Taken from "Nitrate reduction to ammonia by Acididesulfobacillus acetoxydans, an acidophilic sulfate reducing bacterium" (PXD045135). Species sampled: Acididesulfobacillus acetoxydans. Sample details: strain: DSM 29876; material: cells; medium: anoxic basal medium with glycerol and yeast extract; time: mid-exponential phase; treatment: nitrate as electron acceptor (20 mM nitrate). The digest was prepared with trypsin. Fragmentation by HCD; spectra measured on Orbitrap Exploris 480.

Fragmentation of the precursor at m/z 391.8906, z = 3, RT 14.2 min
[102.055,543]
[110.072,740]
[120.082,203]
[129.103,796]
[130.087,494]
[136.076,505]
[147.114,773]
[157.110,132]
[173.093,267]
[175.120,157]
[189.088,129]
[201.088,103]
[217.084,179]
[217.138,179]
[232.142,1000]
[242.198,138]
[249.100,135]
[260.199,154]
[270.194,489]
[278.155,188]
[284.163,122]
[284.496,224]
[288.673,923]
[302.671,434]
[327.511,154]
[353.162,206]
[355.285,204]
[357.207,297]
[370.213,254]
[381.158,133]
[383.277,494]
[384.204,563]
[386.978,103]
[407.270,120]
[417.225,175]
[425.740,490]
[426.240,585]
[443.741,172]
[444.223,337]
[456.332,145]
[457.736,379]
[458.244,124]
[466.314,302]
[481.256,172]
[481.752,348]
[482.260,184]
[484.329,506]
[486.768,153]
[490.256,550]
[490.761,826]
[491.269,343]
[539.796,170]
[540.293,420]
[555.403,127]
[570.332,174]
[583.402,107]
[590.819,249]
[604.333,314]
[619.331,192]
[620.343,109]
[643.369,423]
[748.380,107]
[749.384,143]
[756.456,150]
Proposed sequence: VRNPHYFLK (prob. 99%)
Mods: none
Calculated monoisotopic mass: 1172.6455 Da
Precursor error: +3.8 ppm
Explained intensity: 29%
Bonds covered: 4 of 8
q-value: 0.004
Taxon: Acididesulfobacillus acetoxydans
Assignments: 129.103 -> y1-H2O, 147.114 -> y1, 110.072 -> imm H, 384.204 -> b6 2+, 136.076 -> imm Y, 130.087 -> y1-NH3, 302.671 -> b5 2+, 457.736 -> b7 2+, 604.333 -> b5, 120.082 -> imm F, 570.332 -> y4, 260.199 -> y2, 749.384 -> b6-H2O, 407.270 -> y3